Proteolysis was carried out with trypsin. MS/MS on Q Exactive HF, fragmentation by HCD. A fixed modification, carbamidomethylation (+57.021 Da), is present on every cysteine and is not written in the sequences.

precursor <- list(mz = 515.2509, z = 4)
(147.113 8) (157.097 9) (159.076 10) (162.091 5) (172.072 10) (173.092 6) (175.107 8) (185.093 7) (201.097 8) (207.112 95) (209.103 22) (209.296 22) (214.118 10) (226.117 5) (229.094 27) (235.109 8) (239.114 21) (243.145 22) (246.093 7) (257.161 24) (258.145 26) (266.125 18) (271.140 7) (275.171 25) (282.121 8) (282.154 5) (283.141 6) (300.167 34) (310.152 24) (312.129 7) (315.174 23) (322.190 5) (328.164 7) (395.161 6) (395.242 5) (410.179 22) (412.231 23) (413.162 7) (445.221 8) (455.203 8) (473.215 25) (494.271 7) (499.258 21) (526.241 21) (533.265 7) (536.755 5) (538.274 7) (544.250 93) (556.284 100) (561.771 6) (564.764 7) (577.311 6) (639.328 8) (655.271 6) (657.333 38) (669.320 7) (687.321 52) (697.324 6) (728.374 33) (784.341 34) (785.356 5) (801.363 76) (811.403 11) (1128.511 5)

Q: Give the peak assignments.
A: 147.113 -> y1 +K | 275.171 -> y2 +Q | 412.231 -> y3 +H | 499.258 -> y4 +S | 556.284 -> y5 +G | 687.321 -> y6 +M | 801.363 -> y7 +N | 1128.511 -> y12 | 564.764 -> y12++ | 235.109 -> b2 +SF | 473.215 -> b4 +TH | 544.250 -> b5 +A | 657.333 -> b6 +I | 728.374 -> b7 +A | 257.161 -> y2-H2O | 258.145 -> y2-NH3 | 538.274 -> y5-H2O | 669.320 -> y6-H2O | 784.341 -> y7-NH3 | 455.203 -> b4-H2O | 526.241 -> b5-H2O | 639.328 -> b6-H2O | 811.403 -> b8-H2O | 207.112 -> a2 | 445.221 -> a4 | 157.097 -> int(GV) | 159.076 -> int(TG) | 172.072 -> int(GGG) | 173.092 -> int(AT) | 209.103 -> int(HA) | 214.118 -> int(VN) | 229.094 -> int(GGGG) | 239.114 -> int(TH) | 266.125 -> int(HQ) | 271.140 -> int(GVN) | 282.121 -> int(GSH) | 310.152 -> int(THA) | 322.190 -> int(HAI) | 328.164 -> int(GGVN) | 410.179 -> int(GSHQ) | 413.162 -> int(MGSH)

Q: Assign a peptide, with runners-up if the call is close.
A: SFTHAIATTGGGGVNMGSHQK
Confidence: 0.99
Alternative assignments: none

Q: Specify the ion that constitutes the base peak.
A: m/z 556.284 is due to y5, that is, the last 5 residues (GSHQK), charge 1+.

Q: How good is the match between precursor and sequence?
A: Expected m/z 515.2510; deviation -0.2 ppm.

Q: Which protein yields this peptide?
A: Class II aldolase/adducin N-terminal domain-containing protein (ADD3, A0ABI7W459), residues 343 to 363.